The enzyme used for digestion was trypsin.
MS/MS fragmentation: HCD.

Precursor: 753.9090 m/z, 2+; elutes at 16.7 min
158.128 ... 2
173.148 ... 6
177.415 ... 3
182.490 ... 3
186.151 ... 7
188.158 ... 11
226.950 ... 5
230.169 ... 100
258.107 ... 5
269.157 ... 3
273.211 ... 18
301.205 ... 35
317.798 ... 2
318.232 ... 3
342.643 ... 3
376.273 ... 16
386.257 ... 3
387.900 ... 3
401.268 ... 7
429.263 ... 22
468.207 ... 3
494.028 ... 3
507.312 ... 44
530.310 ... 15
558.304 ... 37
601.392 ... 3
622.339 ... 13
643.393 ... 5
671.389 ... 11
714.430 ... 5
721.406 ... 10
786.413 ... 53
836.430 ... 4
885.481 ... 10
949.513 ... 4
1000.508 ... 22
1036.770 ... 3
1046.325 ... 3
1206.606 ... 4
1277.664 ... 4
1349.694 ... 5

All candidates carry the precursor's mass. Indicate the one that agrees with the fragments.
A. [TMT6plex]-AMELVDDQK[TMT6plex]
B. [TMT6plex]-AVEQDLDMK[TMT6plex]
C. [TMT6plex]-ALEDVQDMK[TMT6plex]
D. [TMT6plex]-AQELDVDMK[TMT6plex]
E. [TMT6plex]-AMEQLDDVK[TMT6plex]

The answer is D, [TMT6plex]-AQELDVDMK[TMT6plex].

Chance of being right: 99%
Fragment matches: intact tag 230.169, internal QE 258.107, a1 273.211, b1 301.205, y1 376.273, a2 401.268, b2 429.263, y2 507.312, a3 530.310, b3 558.304, y3 622.339, a4 643.393, b4 671.389, y4 721.406, b5 786.413, y5 836.430, b6 885.481, y6 949.513, b7 1000.508, y8 1206.606